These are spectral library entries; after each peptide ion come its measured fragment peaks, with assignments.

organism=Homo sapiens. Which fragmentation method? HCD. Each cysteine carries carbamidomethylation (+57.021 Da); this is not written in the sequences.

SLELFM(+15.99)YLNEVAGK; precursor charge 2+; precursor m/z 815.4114
(173.128,100) <a2>
(201.123,93) <b2>
(330.166,90) <b3>
(124.039,68)
(120.081,46) <imm F>
(326.145,38)
(275.171,32) <y3>
(992.566,31)
(893.471,29) <y8>
(780.415,29)
(204.134,27) <y2>
(147.113,25) <y1>
(1040.510,24) <y9>
(730.409,24) <y7>
(1239.702,23)
(205.064,21)
(188.037,21)
(880.488,21)
(879.482,21)
(243.134,20) <int LE>
(1123.571,19) <y10-CH4SO>
(374.240,17) <y4>
(1424.790,17)
(1236.661,17) <y11-CH4SO>
(758.402,16)
(213.160,16)
(110.071,16)
(617.327,15) <y6>
(129.102,14) <y1-H2O>
(1092.640,14)
(215.139,13) <int LE-CO>
(214.088,12)
(360.228,11)
(521.226,11)
(458.172,11) <int FM(+15.99)Y>
(302.172,11) <a3>
(260.197,11)
(1187.569,10) <y10>
(976.517,10)
(102.055,10) <imm E>
Confidence: 99%

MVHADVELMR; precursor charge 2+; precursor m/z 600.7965
(485.741,100) <y8^2+>
(833.415,70) <y7>
(762.375,40) <y6>
(110.071,35) <imm H>
(970.475,32) <y8>
(231.078,29)
(134.993,27)
(368.173,22) <b3>
(240.232,20)
(647.350,20) <y5>
(120.080,19)
(203.121,18) <a2>
(136.075,18)
(209.103,17) <int HA>
(175.119,16) <y1>
(671.419,15)
(129.102,14)
(855.532,13)
(147.112,8)
(350.162,7) <b3-H2O>
(730.442,7)
(742.446,7)
(419.239,6) <y3>
(175.015,6)
(181.108,5) <int HA-CO>
(237.135,5) <int VH>
(496.990,5)
(284.009,5)
(548.283,5) <y4>
(187.070,5) <int AD>
(244.093,5)
(262.140,4)
(324.187,4)
(334.986,4)
(171.149,4)
(201.122,4)
(736.868,4)
(130.086,4)
(455.966,4)
(249.123,4)
Confidence: 99%

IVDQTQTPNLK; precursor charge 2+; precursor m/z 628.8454
(185.165,100) <a2>
(471.292,47) <y4>
(1044.531,32) <y9>
(213.160,27) <b2>
(129.102,22) <y1-H2O>
(210.025,21)
(147.113,21) <y1>
(572.341,13) <y5>
(801.449,13) <y7>
(1040.450,12)
(212.103,12) <int PN>
(130.086,11) <y1-NH3>
(244.092,9) <int DQ>
(1039.453,9)
(175.119,8)
(136.076,8)
(185.092,8)
(260.196,8) <y2>
(178.053,7)
(110.071,7)
(912.482,7) <y8-NH3>
(325.187,7) <int PNL>
(101.071,6) <imm Q>
(454.264,6) <y4-NH3>
(333.186,6)
(595.800,6)
(1026.527,6) <y9-H2O>
(230.114,5) <int QT>
(683.378,5) <y6-NH3>
(328.187,5) <b3>
(521.779,5)
(133.061,5)
(700.397,5) <y6>
(929.506,5) <y8>
(187.144,5)
(327.130,5) <int DQT-H2O>
(345.140,5) <int DQT>
(176.019,4)
(1143.591,4) <y10>
(201.123,4)
Confidence: 99%

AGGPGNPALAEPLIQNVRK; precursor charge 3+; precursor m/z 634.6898
(724.932,100) <y13^2+>
(967.604,41) <y8>
(437.178,29) <b6-NH3>
(572.996,21) <y16^3+>
(484.306,20) <y8^2+>
(644.383,15) <y5>
(269.124,14) <int PGN>
(757.467,14) <y6>
(409.183,13)
(482.260,13) <int PALAE>
(326.146,12) <int GPGN>
(1167.685,12) <y10>
(454.204,12) <b6>
(244.165,12)
(169.097,11) <int PA>
(760.438,11)
(282.181,11) <int PAL>
(1096.643,11) <y9>
(676.404,10) <y12^2+>
(646.350,9)
(1023.639,9)
(592.338,9) <y17^3+ iso1>
(129.102,9) <y1-H2O>
(781.953,8) <y14^2+>
(769.458,8)
(640.887,7) <y11^2+>
(810.470,7) <y15^2+>
(147.113,7) <y1>
(353.217,7) <int PALA>
(592.001,7) <y17^3+>
(559.318,6)
(155.081,6) <int GP>
(102.055,5) <imm E>
(759.436,5)
(120.081,5)
(584.344,5) <y10^2+>
(859.497,5)
(839.508,5)
(935.462,5) <b11>
(340.161,5) <b5>
Confidence: 99%